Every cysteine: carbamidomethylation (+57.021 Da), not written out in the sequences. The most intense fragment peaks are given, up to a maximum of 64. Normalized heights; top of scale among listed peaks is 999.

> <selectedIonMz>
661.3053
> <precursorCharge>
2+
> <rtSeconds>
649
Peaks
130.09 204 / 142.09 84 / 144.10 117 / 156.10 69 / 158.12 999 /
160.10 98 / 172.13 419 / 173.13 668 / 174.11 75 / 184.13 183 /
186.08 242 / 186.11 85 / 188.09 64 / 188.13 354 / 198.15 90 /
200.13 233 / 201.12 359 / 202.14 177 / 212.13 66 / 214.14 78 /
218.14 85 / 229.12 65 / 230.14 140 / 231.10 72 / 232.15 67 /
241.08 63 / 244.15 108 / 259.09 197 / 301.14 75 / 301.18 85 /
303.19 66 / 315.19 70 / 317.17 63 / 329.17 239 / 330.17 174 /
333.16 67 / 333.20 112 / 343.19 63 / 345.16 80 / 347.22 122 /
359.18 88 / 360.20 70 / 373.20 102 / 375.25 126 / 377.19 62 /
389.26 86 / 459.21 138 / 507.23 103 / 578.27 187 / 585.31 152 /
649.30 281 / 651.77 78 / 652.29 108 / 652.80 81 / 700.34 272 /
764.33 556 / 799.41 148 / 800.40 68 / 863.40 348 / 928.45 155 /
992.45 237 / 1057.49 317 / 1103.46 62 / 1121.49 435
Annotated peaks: 360.20 -> y3 | 507.23 -> y4 | 578.27 -> y5 | 649.30 -> y6 | 764.33 -> y7 | 863.40 -> y8 | 992.45 -> y9 | 1121.49 -> y10 | 201.12 -> b2 | 330.17 -> b3 | 459.21 -> b4 | 585.31 -> y6-CH4SO | 700.34 -> y7-CH4SO | 799.41 -> y8-CH4SO | 928.45 -> y9-CH4SO | 1057.49 -> y10-CH4SO | 173.13 -> a2 | 652.80 -> parent-NH3++
First choice: TVEEVDAAM[Oxidation]NAR
Assignment confidence: 0.99
Mass error: -1.5 ppm
Intensity explained: 43%
Measured neutral mass: 1320.596 Da

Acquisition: The sample analysed here came from Homo sapiens. Recorded for this sample: run type: fraction series; strain: HEK293; material: cells; fraction: 05. Fragmentation | HCD.